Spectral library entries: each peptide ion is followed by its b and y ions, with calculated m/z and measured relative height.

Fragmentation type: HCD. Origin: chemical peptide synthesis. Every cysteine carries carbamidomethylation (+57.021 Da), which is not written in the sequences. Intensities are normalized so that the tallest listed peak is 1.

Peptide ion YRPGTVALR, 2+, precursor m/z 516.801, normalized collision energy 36
175.119/0.350 y1
288.203/0.020 y2
320.172/0.270 b2
357.219/0.150 y7++
359.240/0.030 y3
373.203/0.030 b7++
435.269/0.060 y8++
458.309/0.030 y4
559.356/0.040 y5
575.294/0.040 b5
616.378/0.100 y6
674.362/0.090 b6
713.430/1.000 y7
745.399/0.190 b7
858.483/0.080 b8

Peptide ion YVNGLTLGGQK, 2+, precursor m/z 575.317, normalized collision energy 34
147.113/0.110 y1
263.139/0.290 b2
275.171/0.040 y2
332.193/0.120 y3
377.182/0.040 b3
389.214/0.430 y4
434.203/0.040 b4
502.298/0.260 y5
603.346/0.510 y6
716.430/0.120 y7
773.452/0.360 y8
887.495/1.000 y9
986.563/0.100 y10

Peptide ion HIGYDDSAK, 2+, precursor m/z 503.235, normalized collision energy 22
147.113/0.130 y1
251.150/0.600 b2
305.182/0.220 y3
308.172/0.050 b3
420.209/0.180 y4
434.706/0.040 y8++
535.236/0.030 y5
586.262/0.110 b5
698.299/0.070 y6
701.289/0.240 b6
755.321/1.000 y7
859.358/0.170 b8
868.405/0.590 y8

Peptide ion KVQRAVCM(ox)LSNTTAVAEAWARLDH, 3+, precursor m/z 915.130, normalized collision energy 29
156.077/1.000 y1
271.104/0.150 y2
384.188/0.100 y3
534.765/0.150 y9++
540.289/0.050 y4
551.797/0.150 b9++
584.299/0.150 y10++
595.313/0.100 b10++
611.326/0.200 y5
652.334/0.300 b11++
682.436/0.100 b6
702.858/0.250 b12++
753.382/0.200 b13++
788.900/0.450 b14++
797.405/0.300 y6
838.435/0.550 b15++
868.442/0.350 y7
873.953/0.100 b16++
938.474/0.100 b17++
973.993/0.100 b18++
997.485/0.400 y8
1068.522/0.750 y9
1167.591/0.400 y10
1180.602/0.100 b21++
1238.628/0.150 y11
1294.657/0.150 b23++
1339.675/0.100 y12

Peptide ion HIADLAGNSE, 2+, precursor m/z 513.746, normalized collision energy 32
148.060/1.000 y1
235.092/0.610 y2
251.150/0.540 b2
311.171/0.150 b6++
322.187/0.150 b3
437.214/0.460 b4
440.220/0.190 b9++
550.298/0.630 b5
621.336/0.640 b6
678.357/0.480 b7
792.400/0.320 b8

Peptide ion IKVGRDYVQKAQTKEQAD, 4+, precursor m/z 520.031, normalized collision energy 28
134.045/0.070 y1
205.082/0.040 y2
242.186/0.070 b2
335.206/0.010 b6++
341.255/0.020 b3
466.272/0.010 b8++
530.301/0.020 b9++
539.314/0.010 b14+++
579.624/0.120 y15+++
582.328/0.020 b15+++
594.348/0.010 b10++
612.646/1.000 y16+++
625.015/0.010 b16+++
648.694/0.010 b17+++
655.345/0.430 y17+++
691.326/0.030 y6
704.857/0.020 y12++
819.384/0.020 y7
890.421/0.020 y8

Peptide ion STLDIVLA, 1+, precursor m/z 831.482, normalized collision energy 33
189.087/0.210 b2
203.139/0.040 y2
302.171/0.060 b3
417.198/1.000 b4
530.282/0.440 b5
629.350/0.190 b6
742.435/0.020 b7

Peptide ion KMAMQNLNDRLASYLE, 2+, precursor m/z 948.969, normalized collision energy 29
148.060/0.083 y1
260.143/0.167 b2
261.145/0.375 y2
331.180/0.208 b3
424.208/0.042 y3
462.220/0.208 b4
590.279/0.167 b5
601.792/0.083 b10++
658.334/0.125 b11++
693.853/0.375 b12++
704.322/0.083 b6
737.369/0.500 b13++
817.406/0.125 b7
818.900/0.875 b14++
819.401/0.417 y14++
851.462/0.375 y7
875.442/1.000 b15++
884.921/0.083 y15++
931.449/0.125 b8
966.489/0.125 y8
1046.476/0.167 b9
1080.532/0.333 y9
1193.616/0.208 y10
1307.659/0.333 y11
1386.698/0.042 b12
1435.718/0.167 y12